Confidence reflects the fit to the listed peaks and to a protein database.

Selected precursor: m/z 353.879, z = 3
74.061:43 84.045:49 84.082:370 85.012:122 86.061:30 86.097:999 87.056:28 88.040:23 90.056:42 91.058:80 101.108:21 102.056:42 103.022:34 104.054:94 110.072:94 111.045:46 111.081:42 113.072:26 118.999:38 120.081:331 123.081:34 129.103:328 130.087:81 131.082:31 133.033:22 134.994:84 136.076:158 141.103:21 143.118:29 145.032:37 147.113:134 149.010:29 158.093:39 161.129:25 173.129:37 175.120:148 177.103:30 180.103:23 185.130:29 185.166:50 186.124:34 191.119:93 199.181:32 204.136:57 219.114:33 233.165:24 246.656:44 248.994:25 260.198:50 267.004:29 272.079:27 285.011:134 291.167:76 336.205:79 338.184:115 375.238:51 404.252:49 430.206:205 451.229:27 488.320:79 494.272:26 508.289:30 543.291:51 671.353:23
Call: RGTDILLSGK (0.99)
Mods: none | Molecular formula: C45H82N14O15 | Calculated mass: 1058.6084 Da | Matched intensity: 47% | Bond coverage: 7 of 9 | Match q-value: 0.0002 | Protein's organism: Kuenenia stuttgartiensis | Order taken from the database: R1-T3
Explained peaks:
74.061 43 y1 2+
84.045 49 n/a
84.082 370 imm. K-NH3
85.012 122 n/a
86.061 30 n/a
86.097 999 imm. L/I
87.056 28 n/a
88.040 23 imm. D
90.056 42 n/a
91.058 80 n/a
101.108 21 imm. K
102.056 42 n/a
103.022 34 n/a
104.054 94 n/a
110.072 94 n/a
111.045 46 n/a
111.081 42 n/a
113.072 26 n/a
118.999 38 n/a
120.081 331 n/a
123.081 34 n/a
129.103 328 y1-H2O
130.087 81 y1-NH3
131.082 31 n/a
133.033 22 n/a
134.994 84 n/a
136.076 158 n/a
141.103 21 n/a
143.118 29 n/a
145.032 37 n/a
147.113 134 y1
149.010 29 n/a
158.093 39 b3 2+
161.129 25 n/a
173.129 37 n/a
175.120 148 n/a
177.103 30 n/a
180.103 23 n/a
185.130 29 n/a
185.166 50 n/a
186.124 34 y2-H2O
191.119 93 n/a
199.181 32 n/a
204.136 57 y2
219.114 33 n/a
233.165 24 n/a
246.656 44 n/a
248.994 25 n/a
260.198 50 n/a
267.004 29 n/a
272.079 27 n/a
285.011 134 n/a
291.167 76 y3
336.205 79 n/a
338.184 115 n/a
375.238 51 n/a
404.252 49 y4
430.206 205 b4
451.229 27 n/a
488.320 79 n/a
494.272 26 n/a
508.289 30 n/a
543.291 51 b5
671.353 23 n/a

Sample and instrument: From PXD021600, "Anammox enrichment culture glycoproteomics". Organisms in this study: Candidatus Kuenenia stuttgartensis and Candidatus Brocadia sapporoensis. Conditions of this sample: material: enrichment culture biomass. The proteins underwent trypsin digestion. The fragmentation method was HCD, and the measurements were made on Q Exactive.